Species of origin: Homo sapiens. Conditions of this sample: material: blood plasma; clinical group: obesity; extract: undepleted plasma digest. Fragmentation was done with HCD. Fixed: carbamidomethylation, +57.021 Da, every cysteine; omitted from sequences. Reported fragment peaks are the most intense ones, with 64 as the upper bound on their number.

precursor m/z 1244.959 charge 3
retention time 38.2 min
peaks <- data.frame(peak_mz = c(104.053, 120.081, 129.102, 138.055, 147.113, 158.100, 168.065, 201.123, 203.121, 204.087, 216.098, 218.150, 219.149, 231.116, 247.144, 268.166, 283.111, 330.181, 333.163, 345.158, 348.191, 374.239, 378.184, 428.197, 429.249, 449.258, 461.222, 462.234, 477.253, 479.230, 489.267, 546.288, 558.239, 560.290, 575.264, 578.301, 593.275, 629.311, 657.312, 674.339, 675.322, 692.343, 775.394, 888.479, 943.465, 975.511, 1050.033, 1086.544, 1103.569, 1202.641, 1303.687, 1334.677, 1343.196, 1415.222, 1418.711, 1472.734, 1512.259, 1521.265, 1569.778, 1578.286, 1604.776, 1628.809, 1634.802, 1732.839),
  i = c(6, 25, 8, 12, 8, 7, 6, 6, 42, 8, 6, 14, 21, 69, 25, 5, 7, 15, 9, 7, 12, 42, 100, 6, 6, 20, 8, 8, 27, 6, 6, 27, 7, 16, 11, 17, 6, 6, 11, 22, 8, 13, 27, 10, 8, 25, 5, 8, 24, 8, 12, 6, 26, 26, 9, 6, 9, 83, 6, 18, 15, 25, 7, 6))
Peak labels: 378.18 (b(3)); 1521.27 (y(30)++); 231.12 (b(2)); 203.12 (a(2)); 374.24 (y(4)); 775.39 (y(8)); 546.29 (y(6)); 477.25 (b(4)); 1343.20 (y(26)++); 1415.22 (y(28)++); 975.51 (y(10)); 1628.81 (y(32)++); 120.08 (imm. F); 247.14 (internal VF); 1103.57 (y(11)); 219.15 (internal VF-CO); 449.26 (a(4)); 1578.29 (y(31)++); 578.30 (b(5)); 560.29 (b(5)-H2O); 1604.78 (y(16)); 330.18 (internal FVT-H2O); 218.15 (y(2)); 692.34 (b(6)); 348.19 (internal FVT); 1303.69 (y(13)); 888.48 (y(9)); 1418.71 (y(14)); 1512.26 (y(30)-H2O++); 1086.54 (y(11)-NH3); 129.10 (y(1)-H2O); 943.47 (y(19)-NH3++); 147.11 (y(1)); 675.32 (b(6)-NH3); 1202.64 (y(12)); 462.23 (internal FVTN); 1634.80 (b(15)); 1569.78 (y(31)-NH3++); 489.27 (y(5)); 216.10 (internal TN); 1334.68 (y(26)-NH3++); 104.05 (imm. M); 1732.84 (y(17)); 1472.73 (y(29)++); 201.12 (y(2)-NH3); 1050.03 (y(21)++); 268.17 (internal PVA)
Candidate sequences:
- MVFVTNPDGSPAYRVPVAVQGEDTVQSLTQGDGVAK [0.99]
Elemental formula: C162H258N44O55S
Calculated mass: 3731.8465 Da
Share of listed intensity explained: 86%
Organism: Homo sapiens